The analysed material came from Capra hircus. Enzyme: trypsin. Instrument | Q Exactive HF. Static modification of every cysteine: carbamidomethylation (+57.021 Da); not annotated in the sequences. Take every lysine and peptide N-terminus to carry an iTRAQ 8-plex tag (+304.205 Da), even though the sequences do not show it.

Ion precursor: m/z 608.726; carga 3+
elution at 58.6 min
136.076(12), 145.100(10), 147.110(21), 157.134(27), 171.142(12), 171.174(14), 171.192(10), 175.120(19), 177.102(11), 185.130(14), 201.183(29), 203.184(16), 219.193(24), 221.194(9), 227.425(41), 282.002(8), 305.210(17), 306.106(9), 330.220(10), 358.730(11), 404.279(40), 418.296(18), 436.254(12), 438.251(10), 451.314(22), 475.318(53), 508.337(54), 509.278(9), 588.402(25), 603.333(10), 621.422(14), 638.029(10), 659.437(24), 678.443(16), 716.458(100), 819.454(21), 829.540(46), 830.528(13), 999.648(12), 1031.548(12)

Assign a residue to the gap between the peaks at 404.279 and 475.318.
The match is alanine (A): gap 71.039, residue mass 71.037.

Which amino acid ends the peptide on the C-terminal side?
Lysine, written K.

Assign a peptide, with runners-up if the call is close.
VALAGILGFGLGK (0.90)

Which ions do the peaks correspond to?
mz,ion
157.134,internal AL-CO
185.130,internal AL
305.210,tag ion
404.279,b1
451.314,y1
475.318,b2
508.337,y2
588.402,b3
621.422,y3
659.437,b4
678.443,y4
716.458,b5
829.540,b6
999.648,b8

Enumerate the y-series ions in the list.
y1, y2, y3 and y4.

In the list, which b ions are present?
b1, b2, b3, b4, b5, b6 and b8.